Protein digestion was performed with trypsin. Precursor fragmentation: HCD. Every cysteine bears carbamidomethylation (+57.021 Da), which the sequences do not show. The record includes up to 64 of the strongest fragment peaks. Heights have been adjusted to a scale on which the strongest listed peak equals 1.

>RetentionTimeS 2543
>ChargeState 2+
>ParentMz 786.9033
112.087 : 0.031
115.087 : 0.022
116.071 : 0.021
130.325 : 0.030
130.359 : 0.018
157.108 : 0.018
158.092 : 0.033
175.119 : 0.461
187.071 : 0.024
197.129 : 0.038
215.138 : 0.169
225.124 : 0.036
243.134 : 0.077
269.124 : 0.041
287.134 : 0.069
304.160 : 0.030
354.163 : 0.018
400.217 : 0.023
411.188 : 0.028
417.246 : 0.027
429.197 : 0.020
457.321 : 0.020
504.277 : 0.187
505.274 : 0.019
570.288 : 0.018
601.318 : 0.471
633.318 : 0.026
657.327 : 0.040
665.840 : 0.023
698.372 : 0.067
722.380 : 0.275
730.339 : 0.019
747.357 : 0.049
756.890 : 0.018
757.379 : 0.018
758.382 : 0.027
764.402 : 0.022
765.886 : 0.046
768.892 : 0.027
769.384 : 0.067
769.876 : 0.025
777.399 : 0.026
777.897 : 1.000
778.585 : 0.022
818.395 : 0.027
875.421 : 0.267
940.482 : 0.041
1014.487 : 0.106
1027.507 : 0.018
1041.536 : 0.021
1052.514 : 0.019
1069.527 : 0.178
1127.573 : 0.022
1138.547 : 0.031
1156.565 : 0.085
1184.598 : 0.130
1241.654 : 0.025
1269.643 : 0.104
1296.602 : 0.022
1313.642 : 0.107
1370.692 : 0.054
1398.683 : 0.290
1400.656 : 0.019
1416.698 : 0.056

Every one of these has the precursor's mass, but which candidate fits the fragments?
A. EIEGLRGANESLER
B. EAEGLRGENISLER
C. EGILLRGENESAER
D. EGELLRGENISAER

Select A (EIEGLRGANESLER).

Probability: 0.99
Peak identities: [(175.119, "y1 +R"), (304.160, "y2 +E"), (417.246, "y3 +L"), (504.277, "y4 +S"), (633.318, "y5 +E"), (747.357, "y6 +N"), (818.395, "y7 +A"), (875.421, "y8 +G"), (601.318, "y11^2 +GLR"), (665.840, "y12^2 +E"), (722.380, "y13^2 +I"), (243.134, "b2 +EI"), (429.197, "b4 +EG"), (940.482, "b9"), (1069.527, "b10 +E"), (1156.565, "b11 +S"), (1269.643, "b12 +L"), (1398.683, "b13 +E"), (157.108, "y1-18"), (158.092, "y1-17"), (287.134, "y2-17"), (400.217, "y3-17"), (730.339, "y6-17"), (1014.487, "y9-17"), (1127.573, "y10-17"), (1184.598, "y11-17"), (1313.642, "y12-17"), (657.327, "y12-17^2"), (225.124, "b2-18"), (354.163, "b3-18"), (411.188, "b4-18"), (1138.547, "b11-18"), (215.138, "a2"), (1041.536, "a10"), (1241.654, "a12"), (1370.692, "a13"), (777.897, "precursor-18^2"), (187.071, "int EG"), (112.087, "R-17 immonium")]